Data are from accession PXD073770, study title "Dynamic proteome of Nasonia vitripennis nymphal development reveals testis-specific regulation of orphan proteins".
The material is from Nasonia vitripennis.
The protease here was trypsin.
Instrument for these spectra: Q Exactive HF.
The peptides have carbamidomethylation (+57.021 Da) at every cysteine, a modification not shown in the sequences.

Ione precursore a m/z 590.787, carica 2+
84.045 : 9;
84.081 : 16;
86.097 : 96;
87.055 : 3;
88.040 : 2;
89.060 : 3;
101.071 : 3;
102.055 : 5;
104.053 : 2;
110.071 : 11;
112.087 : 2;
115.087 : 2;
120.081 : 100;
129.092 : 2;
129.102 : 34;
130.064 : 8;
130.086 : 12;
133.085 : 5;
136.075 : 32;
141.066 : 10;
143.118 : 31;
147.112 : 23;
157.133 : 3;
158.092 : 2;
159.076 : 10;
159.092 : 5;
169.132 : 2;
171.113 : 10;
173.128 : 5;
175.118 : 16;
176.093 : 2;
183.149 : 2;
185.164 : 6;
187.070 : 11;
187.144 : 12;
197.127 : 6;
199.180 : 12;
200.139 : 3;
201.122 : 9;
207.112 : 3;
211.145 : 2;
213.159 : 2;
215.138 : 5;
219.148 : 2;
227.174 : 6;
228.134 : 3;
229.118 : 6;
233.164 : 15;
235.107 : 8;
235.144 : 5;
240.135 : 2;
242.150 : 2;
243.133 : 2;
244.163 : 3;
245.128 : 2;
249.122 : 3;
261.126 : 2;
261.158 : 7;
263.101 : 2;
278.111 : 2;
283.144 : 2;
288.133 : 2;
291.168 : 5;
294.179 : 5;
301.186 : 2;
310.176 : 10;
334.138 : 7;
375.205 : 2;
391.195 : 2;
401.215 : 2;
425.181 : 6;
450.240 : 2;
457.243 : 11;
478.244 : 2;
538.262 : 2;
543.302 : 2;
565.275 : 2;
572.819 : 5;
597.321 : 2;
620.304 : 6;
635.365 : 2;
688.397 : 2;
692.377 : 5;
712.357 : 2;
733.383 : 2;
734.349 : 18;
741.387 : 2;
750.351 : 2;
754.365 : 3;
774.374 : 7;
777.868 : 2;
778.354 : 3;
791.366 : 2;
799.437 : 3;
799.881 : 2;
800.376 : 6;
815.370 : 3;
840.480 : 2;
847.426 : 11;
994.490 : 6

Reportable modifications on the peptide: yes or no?
No modifications to list.

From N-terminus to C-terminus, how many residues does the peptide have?
9 amino acid residues.

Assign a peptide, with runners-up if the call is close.
ADFLNYFYK (0.99)

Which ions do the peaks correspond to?
* 84.081 = imm K-NH3
* 86.097 = imm L/I
* 87.055 = imm N
* 88.040 = imm D
* 120.081 = imm F
* 129.102 = y1-H2O
* 130.086 = y1-NH3
* 136.075 = imm Y
* 147.112 = y1
* 159.076 = a2
* 187.070 = b2
* 200.139 = int LN-CO
* 228.134 = int LN
* 233.164 = int FL-CO
* 235.107 = int DF-CO
* 261.158 = int FL
* 263.101 = int DF
* 278.111 = int NY
* 310.176 = y2
* 334.138 = b3
* 391.195 = int LNY
* 425.181 = int NYF
* 457.243 = y3
* 538.262 = int FLNY
* 620.304 = y4
* 734.349 = y5
* 847.426 = y6
* 994.490 = y7

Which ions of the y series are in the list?
y1, y2, y3, y4, y5, y6 and y7.

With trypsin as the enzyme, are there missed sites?
Zero.

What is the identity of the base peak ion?
mz=120.081; ion=imm F; description=the immonium ion of phenylalanine